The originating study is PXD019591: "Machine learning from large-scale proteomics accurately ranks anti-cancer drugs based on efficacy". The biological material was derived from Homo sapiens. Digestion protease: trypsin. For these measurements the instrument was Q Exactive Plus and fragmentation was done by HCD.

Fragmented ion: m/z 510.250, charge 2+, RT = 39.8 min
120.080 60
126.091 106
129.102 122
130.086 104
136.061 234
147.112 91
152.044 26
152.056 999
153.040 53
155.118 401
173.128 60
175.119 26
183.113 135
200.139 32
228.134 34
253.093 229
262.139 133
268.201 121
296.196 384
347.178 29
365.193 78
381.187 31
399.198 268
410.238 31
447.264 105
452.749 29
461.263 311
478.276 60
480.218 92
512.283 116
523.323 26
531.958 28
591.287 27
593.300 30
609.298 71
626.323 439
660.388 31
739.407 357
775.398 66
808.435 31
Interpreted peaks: y1 147.11, y2 262.14, y3 399.20, y4 512.28, y5 626.32, y6 739.41, y1-H2O 129.10, y1-NH3 130.09, y3-H2O 381.19, y5-NH3 609.30, b2-H3PO4 183.11, b3-H3PO4 296.20, b4-H3PO4 410.24, b5-H3PO4 523.32, a2 253.09, parent-H3PO4 2+ 461.26, internal LN-CO 200.14, internal LN 228.13, internal NIH 365.19, internal LNIH 478.28, internal NIHD 480.22
Sequence: S[Phospho]LLNIHDK - almost certain, 99%
Chemical formula: C41H71N12O16P
Monoisotopic mass: 1018.4849 Da
Source protein: Coiled-coil domain-containing protein 14 (CCDC14, Q49A88)
Species: Homo sapiens
Observed mass: 1018.485 Da